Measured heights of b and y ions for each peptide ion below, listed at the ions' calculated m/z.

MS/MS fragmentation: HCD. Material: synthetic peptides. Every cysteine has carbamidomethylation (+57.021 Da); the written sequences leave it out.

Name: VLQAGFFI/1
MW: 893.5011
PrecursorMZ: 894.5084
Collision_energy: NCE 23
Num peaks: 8
279.170 8 y(2)
341.218 27 b(3)
412.255 32 b(4)
469.277 29 b(5)
554.297 28 y(5)
616.345 100 b(6)
682.356 37 y(6)
763.414 80 b(7)

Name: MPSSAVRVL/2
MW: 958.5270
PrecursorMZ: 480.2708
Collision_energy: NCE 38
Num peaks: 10
229.101 3 b(2)
231.170 1 y(2)
316.133 3 b(3)
387.271 4 y(3)
414.751 8 y(8)++
486.340 10 y(4)
557.377 14 y(5)
644.409 45 y(6)
731.441 100 y(7)
828.494 42 y(8)

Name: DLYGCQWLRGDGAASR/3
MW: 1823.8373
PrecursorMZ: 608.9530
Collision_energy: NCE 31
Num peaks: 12
175.119 3 y(1)
229.118 16 b(2)
392.182 2 b(3)
395.202 7 y(8)++
451.744 6 y(9)++
461.247 13 y(5)
544.783 10 y(10)++
608.813 14 y(11)++
633.295 5 y(7)
688.828 20 y(12)++
717.339 100 y(13)++
798.870 90 y(14)++

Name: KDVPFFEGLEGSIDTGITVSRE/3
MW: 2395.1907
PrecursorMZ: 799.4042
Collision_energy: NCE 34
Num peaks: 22
148.060 46 y(1)
244.129 19 b(2)
304.162 12 y(2)
343.198 41 b(3)
391.194 35 y(3)
490.262 35 y(4)
587.319 16 b(5)
591.310 100 y(5)
704.394 25 y(6)
734.387 19 b(6)
761.415 80 y(7)
862.463 58 y(8)
863.430 29 b(7)
920.451 24 b(8)
977.490 86 y(9)
1033.535 20 b(9)
1090.574 16 y(10)
1162.578 12 b(10)
1177.606 7 y(11)
1219.599 8 b(11)
1234.627 16 y(12)
1306.631 12 b(12)

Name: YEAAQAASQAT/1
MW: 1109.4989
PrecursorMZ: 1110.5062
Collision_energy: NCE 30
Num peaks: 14
120.066 2 y(1)
191.103 1 y(2)
293.113 53 b(2)
319.161 4 y(3)
364.150 100 b(3)
435.187 62 b(4)
477.230 4 y(5)
548.267 6 y(6)
563.246 37 b(5)
634.283 57 b(6)
705.320 29 b(7)
792.352 15 b(8)
920.411 10 b(9)
991.448 8 b(10)

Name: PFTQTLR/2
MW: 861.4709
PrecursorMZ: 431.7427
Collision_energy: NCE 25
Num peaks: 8
175.119 6 y(1)
245.128 23 b(2)
288.203 2 y(2)
346.176 5 b(3)
389.251 8 y(3)
517.309 13 y(4)
618.357 100 y(5)
765.425 63 y(6)

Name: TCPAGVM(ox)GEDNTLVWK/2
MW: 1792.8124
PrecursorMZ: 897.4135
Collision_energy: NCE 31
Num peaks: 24
147.113 13 y(1)
262.086 40 b(2)
333.192 46 y(2)
430.175 4 b(4)
432.261 13 y(3)
487.197 3 b(5)
545.345 5 y(4)
586.265 4 b(6)
646.392 2 y(5)
718.348 2 y(13)++
733.301 2 b(7)
760.435 12 y(6)
766.874 100 y(14)++
846.890 4 y(15)++
875.462 8 y(7)
1004.505 3 y(8)
1061.526 26 y(9)
1208.562 26 y(10)
1249.482 15 b(12)
1307.630 4 y(11)
1362.566 2 b(13)
1364.651 19 y(12)
1435.689 4 y(13)
1532.741 18 y(14)